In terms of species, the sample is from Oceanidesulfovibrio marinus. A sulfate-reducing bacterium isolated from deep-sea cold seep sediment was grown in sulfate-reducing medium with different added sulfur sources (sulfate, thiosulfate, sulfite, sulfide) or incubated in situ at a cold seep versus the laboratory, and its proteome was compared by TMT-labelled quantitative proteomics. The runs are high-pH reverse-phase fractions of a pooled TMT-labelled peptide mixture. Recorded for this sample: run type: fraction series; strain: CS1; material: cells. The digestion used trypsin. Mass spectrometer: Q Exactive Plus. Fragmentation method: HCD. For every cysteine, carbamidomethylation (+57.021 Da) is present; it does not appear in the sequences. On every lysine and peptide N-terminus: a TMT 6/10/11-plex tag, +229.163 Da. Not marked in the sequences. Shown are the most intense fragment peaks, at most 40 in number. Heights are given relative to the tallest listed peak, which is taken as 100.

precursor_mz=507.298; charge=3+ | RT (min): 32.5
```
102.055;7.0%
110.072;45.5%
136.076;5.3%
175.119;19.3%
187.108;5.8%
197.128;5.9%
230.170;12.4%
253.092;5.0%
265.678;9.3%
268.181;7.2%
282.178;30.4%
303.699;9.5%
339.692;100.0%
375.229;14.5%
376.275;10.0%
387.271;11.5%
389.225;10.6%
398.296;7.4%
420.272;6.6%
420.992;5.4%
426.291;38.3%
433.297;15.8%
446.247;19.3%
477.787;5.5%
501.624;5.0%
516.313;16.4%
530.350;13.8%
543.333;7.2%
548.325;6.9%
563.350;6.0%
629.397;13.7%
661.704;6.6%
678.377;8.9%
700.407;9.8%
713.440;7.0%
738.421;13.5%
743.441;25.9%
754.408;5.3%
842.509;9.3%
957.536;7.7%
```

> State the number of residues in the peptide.
Peptide length = 11 residues.

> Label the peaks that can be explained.
| m/z | ion |
|---|---|
| 175.119 | y1 +R |
| 387.271 | y3 +LV |
| 516.313 | y4 +E |
| 629.397 | y5 +L |
| 743.441 | y6 +N |
| 842.509 | y7 +V |
| 957.536 | y8 +D |
| 426.291 | b2 +PV |
| 563.350 | b3 +H |
| 282.178 | b3^2 |
| 678.377 | b4 +D |
| 339.692 | b4^2 |
| 389.225 | b5^2 +V |
| 446.247 | b6^2 +N |
| 398.296 | a2 |
| 501.624 | precursor-17^3 |
| 253.092 | int(HD) |
| 102.055 | imm(E) |
| 110.072 | imm(H) |
| 230.170 | whole tag |

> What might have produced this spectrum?
#1 PVHDVNLELVR, probability 99%

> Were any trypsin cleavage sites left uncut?
It has none.

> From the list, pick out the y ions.
y1, y3, y4, y5, y6, y7 and y8.